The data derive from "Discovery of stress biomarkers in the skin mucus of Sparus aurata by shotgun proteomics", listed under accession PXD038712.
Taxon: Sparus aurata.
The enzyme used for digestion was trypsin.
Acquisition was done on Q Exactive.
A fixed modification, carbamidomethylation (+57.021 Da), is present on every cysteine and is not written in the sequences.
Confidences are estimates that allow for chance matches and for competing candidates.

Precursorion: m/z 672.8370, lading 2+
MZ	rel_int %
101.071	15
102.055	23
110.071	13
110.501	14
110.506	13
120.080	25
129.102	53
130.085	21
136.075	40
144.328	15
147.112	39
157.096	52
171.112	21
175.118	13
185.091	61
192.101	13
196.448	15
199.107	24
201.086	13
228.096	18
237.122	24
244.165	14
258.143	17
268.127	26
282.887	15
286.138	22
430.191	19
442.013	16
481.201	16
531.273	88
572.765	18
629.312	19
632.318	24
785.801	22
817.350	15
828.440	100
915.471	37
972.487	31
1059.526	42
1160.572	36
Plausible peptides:
1. SPTSGSPVTPSAEK	99%
Modifications: none
Explained intensity: 70%
Cleavages seen: 9 of 13
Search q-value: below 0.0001
From protein: Protein phosphatase 1, regulatory subunit 13Bb (PPP1R13B, A0A671UIV3)
Location: 469-482
Taxon: Sparus aurata
Observed mass: 1343.659 Da
Residues whose order the peaks leave open: P7-V8, P10-E13
Matched peaks: y1 at 147.11, y5 at 531.27, y6 at 632.32, y8 at 828.44, y9 at 915.47, y10 at 972.49, y11 at 1059.53, y12 at 1160.57, y13^2 at 629.31, b2 at 185.09, b3 at 286.14, b5 at 430.19, y1-H2O at 129.10, y1-NH3 at 130.09, b3-H2O at 268.13, a2 at 157.10, a3 at 258.14, internal PT-CO at 171.11, internal PT at 199.11, internal AE at 201.09, imm E at 102.06